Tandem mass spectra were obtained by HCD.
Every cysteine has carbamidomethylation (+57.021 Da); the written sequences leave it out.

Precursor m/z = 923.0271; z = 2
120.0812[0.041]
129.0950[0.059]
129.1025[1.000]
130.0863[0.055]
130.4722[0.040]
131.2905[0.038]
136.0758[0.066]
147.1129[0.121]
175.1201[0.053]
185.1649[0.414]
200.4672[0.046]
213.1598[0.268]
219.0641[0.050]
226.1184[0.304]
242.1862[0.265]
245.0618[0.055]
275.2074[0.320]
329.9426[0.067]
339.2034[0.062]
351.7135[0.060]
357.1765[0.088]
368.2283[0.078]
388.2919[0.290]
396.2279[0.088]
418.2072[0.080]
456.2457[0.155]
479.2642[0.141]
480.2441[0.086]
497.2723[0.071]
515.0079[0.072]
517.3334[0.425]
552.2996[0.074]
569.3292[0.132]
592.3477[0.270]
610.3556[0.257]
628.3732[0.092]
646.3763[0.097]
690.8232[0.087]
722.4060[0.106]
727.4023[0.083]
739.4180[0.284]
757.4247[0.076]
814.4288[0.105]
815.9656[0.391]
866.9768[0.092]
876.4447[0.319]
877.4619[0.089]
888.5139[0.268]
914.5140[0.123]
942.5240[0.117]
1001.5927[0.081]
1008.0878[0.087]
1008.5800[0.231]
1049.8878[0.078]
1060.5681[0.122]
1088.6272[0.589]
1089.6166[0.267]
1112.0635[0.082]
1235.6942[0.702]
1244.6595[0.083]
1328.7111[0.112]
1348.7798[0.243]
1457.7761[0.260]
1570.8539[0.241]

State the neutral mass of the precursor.
1844.040 Da. Working: subtract the proton mass 1.00728 from the m/z, then multiply by 2.

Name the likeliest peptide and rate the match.
  LTGPQLFSLNKEELKK [very high, 99%]

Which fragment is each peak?
  147.1129 y1+
  275.2074 y2+
  388.2919 y3+
  517.3334 y4+
  646.3763 y5+
  888.5139 y7+
  1001.5927 y8+
  1088.6272 y9+
  1235.6942 y10+
  1348.7798 y11+
  815.9656 y14++
  497.2723 b5+
  610.3556 b6+
  757.4247 b7+
  1328.7111 b12+
  1457.7761 b13+
  1570.8539 b14+
  129.1025 y1-H2O+
  130.0863 y1-NH3+
  628.3732 y5-H2O+
  479.2642 b5-H2O+
  480.2441 b5-NH3+
  592.3477 b6-H2O+
  739.4180 b7-H2O+
  914.5140 prec-NH3++
  226.1184 int(PQ)
  242.1862 int(LK)
  339.2034 int(PQL)
  120.0812 imm F

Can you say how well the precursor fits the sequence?
Theoretical m/z = 923.0277, thus error = -0.6 ppm.